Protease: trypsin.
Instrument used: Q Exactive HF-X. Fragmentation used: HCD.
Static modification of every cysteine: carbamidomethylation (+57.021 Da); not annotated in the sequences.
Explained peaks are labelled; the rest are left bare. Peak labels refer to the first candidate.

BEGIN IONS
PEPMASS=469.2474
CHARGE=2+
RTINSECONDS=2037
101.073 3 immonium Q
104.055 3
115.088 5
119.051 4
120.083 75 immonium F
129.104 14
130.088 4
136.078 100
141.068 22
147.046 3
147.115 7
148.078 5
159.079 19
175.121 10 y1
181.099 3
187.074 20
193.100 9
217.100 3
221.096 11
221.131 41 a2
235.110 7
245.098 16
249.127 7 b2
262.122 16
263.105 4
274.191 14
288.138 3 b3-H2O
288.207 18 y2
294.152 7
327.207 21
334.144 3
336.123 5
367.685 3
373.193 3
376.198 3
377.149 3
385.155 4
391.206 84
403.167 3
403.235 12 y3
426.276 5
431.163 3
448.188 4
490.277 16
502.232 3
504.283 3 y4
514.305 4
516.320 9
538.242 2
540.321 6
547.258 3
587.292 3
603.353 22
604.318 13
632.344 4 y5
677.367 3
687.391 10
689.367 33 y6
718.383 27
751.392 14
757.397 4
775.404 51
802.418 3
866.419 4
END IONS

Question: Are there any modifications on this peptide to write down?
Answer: No reportable modification.

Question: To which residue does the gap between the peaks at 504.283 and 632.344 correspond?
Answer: It works out to 128.061, which fits glutamine (Q) (residue mass 128.059).

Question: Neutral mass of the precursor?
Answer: 936.480 Da = 2 × (m/z − 1.00728).

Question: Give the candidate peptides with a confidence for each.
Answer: TFGQTDIR
Chance of being right: 99%
Not ruled out: none in contention
Probably co-isolated: ADFNVPM(+15.99)K, charge 2, m/z 469.23; its peaks: 147.115 y1; 187.074 b2; 294.152 y2; 334.144 b3; 391.206 y3; 448.188 b4; 490.277 y4; 547.258 b5; 604.318 y5; 751.392 y6; 866.419 y7